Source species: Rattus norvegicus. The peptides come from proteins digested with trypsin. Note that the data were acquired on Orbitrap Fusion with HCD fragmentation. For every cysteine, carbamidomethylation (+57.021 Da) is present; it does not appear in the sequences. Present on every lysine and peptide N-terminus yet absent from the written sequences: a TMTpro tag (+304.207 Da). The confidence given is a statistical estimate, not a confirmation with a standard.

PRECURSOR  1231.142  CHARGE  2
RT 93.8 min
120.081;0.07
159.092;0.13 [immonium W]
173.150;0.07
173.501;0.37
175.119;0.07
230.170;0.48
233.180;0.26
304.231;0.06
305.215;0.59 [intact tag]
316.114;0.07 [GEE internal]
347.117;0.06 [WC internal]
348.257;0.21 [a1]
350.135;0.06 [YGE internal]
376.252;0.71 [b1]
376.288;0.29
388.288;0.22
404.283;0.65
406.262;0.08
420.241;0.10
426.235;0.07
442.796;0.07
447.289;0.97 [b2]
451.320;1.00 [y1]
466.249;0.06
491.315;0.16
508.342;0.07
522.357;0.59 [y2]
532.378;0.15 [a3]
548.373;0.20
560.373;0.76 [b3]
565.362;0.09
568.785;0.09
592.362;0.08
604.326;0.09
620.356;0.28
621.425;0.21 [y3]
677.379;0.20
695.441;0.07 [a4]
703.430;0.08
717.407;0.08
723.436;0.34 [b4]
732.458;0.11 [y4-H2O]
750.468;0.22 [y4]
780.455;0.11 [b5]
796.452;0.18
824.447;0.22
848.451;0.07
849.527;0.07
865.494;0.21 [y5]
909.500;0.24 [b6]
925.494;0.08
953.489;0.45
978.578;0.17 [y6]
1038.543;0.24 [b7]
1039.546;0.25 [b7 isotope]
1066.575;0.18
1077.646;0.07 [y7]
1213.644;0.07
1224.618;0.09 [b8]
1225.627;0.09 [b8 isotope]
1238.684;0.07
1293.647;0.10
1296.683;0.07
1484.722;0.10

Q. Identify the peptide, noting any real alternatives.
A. AAIYGEEWCVIDEVAK, good

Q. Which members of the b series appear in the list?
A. b1, b2, b3, b4, b5, b6, b7 and b8.

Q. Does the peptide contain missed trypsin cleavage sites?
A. The peptide contains none.